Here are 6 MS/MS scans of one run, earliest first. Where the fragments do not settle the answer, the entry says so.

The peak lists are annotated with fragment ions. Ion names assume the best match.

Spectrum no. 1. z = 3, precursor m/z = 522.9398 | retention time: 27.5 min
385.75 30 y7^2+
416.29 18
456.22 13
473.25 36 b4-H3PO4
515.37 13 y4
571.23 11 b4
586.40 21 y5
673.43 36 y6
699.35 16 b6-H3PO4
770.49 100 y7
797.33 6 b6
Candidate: KFS(+79.97)QPEPSAVLKR
Certainty: very likely, 90%
Mods: phosphorylation on S3
Precursor neutral mass: 1565.798 Da

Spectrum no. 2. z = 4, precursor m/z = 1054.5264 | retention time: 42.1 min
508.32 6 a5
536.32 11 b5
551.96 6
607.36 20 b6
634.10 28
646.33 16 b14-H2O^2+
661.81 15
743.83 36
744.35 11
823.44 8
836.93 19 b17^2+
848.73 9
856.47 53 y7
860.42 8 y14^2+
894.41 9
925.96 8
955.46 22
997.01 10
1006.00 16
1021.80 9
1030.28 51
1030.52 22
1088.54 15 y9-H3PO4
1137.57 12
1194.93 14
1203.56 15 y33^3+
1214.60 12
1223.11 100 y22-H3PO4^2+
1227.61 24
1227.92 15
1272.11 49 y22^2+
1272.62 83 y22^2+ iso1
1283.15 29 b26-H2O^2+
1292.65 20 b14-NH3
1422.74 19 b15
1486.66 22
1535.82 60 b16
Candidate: SVLVHAGSQGQSSALLHPSPTNQQASPVIHYS(+79.97)PTNQQLR
Certainty: toss-up, 55%
Precursor neutral mass: 4214.076 Da

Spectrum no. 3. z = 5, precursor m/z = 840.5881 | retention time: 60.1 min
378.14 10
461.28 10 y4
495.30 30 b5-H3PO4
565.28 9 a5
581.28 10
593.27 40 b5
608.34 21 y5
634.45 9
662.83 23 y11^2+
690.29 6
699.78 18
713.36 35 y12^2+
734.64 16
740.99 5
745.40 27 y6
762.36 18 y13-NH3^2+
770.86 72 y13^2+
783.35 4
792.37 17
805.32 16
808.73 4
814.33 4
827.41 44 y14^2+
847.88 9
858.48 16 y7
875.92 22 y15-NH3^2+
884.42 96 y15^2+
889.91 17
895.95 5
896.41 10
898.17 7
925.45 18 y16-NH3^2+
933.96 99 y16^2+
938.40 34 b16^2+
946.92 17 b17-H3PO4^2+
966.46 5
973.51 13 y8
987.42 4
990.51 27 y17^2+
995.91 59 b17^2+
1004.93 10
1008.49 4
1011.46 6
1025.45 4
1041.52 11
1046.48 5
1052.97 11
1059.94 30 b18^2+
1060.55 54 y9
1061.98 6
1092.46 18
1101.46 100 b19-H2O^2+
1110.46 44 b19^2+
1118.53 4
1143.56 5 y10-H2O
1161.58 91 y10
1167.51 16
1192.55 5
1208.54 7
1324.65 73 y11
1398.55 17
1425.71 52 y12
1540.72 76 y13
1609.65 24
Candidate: SKS(+79.97)PLPPEEEAKDEEEDQTLVNLDTYTSDLHFQVSK
Certainty: very likely, 90%
Not ruled out: S(+79.97)KSPLPPEEEAKDEEEDQTLVNLDTYTSDLHFQVSK - long shot, 10%
Positional isomers that this scan does not fully resolve.
Mods: phosphorylation on S3
Precursor neutral mass: 4197.904 Da

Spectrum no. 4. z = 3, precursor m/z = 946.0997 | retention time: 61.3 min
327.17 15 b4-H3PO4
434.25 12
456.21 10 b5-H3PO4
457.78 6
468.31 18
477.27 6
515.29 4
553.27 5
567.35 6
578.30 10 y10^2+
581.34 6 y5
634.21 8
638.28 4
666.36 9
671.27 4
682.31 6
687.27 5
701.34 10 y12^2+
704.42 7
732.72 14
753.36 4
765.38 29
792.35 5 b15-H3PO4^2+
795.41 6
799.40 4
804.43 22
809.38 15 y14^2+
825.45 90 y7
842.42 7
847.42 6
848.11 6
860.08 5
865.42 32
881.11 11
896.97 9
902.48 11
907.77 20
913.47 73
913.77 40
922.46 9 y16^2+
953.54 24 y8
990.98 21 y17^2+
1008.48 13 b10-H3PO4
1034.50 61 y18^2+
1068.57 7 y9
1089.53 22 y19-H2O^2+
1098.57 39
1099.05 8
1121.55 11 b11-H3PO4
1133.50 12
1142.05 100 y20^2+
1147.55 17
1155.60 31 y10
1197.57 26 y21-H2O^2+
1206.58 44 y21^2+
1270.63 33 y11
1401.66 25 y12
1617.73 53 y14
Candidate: SGS(+79.97)LESQSHLLSEMDSDKPFFSLSK
Certainty: toss-up, 55%
Not ruled out: S(+79.97)GSLESQSHLLSEMDSDKPFFSLSK - toss-up, 40%
Positional isomers that this scan does not fully resolve.
Precursor neutral mass: 2835.277 Da

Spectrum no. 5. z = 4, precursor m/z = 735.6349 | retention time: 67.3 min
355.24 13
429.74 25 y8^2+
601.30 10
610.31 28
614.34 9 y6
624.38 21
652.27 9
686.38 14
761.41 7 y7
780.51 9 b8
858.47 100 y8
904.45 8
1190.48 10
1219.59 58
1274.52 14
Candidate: LALLGLAQPSEKPSSPS(+79.97)PDLPFTTPAPK
Certainty: long shot, 30%
Not ruled out: LALLGLAQPSEKPSS(+79.97)PSPDLPFTTPAPK - long shot, 20%; LALLGLAQPSEKPS(+79.97)SPSPDLPFTTPAPK - long shot, 5%
Positional isomers that this scan does not fully resolve.
Precursor neutral mass: 2938.510 Da

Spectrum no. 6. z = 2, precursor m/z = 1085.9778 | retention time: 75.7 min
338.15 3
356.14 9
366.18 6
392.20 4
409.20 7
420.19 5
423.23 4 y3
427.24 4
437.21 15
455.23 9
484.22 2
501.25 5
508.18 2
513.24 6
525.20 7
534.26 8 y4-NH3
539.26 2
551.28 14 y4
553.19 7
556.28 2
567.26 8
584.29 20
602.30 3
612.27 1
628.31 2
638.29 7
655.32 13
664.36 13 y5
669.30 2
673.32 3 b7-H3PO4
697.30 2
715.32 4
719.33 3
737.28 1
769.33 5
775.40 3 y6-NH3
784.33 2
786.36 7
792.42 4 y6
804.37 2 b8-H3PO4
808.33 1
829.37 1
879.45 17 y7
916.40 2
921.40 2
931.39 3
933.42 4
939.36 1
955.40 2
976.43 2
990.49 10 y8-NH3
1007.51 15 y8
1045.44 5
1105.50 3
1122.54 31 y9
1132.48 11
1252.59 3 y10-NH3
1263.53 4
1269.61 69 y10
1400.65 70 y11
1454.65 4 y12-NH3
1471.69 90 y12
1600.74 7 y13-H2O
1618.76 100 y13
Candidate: ATS(+79.97)NVFAMFDQSQIQEFK
Certainty: likely, 70%
Not ruled out: AT(+79.97)SNVFAMFDQSQIQEFK - long shot, 30%
Positional isomers that this scan does not fully resolve.
Precursor neutral mass: 2169.941 Da

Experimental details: The specimen is from Homo sapiens. Sample conditions: strain: HL-60; material: acute myeloid leukaemia cell line cells; health: acute myeloid leukaemia; treatment: cytarabine; dose: 2 µM; time: 2 h; extract: phosphopeptide enrichment (TiO2). Enzymatic digestion was performed using trypsin. Source instrument: Q Exactive.